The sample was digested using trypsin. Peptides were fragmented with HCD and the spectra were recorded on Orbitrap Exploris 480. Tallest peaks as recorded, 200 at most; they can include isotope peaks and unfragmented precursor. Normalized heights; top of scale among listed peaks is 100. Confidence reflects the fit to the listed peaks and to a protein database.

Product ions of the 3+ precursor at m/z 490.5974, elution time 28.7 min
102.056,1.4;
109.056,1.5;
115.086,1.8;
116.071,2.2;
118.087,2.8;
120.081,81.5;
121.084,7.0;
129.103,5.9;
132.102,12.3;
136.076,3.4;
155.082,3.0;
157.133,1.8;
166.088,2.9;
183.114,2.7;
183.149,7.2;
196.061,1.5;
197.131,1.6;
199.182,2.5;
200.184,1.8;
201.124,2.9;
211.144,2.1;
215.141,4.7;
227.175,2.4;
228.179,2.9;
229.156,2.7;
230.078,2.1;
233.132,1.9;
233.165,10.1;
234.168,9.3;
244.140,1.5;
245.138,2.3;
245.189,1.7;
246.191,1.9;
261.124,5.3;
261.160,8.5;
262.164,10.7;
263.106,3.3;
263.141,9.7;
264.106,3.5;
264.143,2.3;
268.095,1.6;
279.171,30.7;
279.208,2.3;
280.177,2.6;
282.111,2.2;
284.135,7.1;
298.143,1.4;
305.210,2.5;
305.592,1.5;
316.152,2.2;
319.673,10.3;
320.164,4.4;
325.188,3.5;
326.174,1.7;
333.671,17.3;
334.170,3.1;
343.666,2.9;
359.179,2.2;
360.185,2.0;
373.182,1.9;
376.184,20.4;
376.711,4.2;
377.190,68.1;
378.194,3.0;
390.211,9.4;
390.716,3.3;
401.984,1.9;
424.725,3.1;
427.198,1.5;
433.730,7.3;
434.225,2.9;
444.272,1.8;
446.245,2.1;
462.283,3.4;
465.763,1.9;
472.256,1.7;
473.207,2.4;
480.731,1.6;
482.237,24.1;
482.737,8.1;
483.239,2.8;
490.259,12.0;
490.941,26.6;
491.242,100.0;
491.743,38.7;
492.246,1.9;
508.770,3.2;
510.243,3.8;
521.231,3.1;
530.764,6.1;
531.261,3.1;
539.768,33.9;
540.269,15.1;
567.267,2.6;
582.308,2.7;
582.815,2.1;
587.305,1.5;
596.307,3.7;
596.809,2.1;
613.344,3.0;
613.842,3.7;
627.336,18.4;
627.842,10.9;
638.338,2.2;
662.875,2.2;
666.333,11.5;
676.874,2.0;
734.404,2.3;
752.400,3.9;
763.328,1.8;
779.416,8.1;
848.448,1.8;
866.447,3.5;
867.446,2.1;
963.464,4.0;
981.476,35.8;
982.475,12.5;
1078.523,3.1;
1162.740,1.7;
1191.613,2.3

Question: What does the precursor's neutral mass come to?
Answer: (m/z − 1.00728) × 3 = 1468.770 Da.

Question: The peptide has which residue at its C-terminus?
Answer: L/I (leucine or isoleucine).

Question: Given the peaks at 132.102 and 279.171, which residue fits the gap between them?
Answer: Gap of 147.069 observed, consistent with residue mass 147.068 for phenylalanine (F).

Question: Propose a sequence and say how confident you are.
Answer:
1. RSEHGVISDPIFL, probability 0.99

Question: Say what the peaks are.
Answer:
- 132.10: y1
- 279.17: y2
- 244.14: b2
- 373.18: b3
- 510.24: b4
- 567.27: b5
- 284.14: b5^2+
- 666.33: b6
- 333.67: b6^2+
- 779.42: b7
- 390.21: b7^2+
- 866.45: b8
- 433.73: b8^2+
- 981.48: b9
- 1078.52: b10
- 539.77: b10^2+
- 1191.61: b11
- 596.31: b11^2+
- 261.16: y2-H2O
- 848.45: b8-H2O
- 424.73: b8-H2O^2+
- 963.46: b9-H2O
- 482.24: b9-H2O^2+
- 530.76: b10-H2O^2+
- 587.31: b11-H2O^2+
- 638.34: a6
- 183.11: IS-H2O internal
- 183.15: PI-CO internal
- 201.12: IS internal
- 211.14: PI internal
- 316.15: ISD internal
- 102.06: imm. E
- 120.08: imm. F
- 121.08: imm. F isotope
- 280.18: y2 isotope
- 334.17: b6^2+ isotope
- 390.72: b7^2+ isotope
- 482.74: b9-H2O^2+ isotope
- 483.24: b9-H2O^2+ 2nd isotope
- 531.26: b10-H2O^2+ isotope
- 540.27: b10^2+ isotope
- 596.81: b11^2+ isotope
- 867.45: b8 isotope
- 982.48: b9 isotope

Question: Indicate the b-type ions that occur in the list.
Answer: b2, b3, b4, b5, b6, b7, b8, b9, b10 and b11.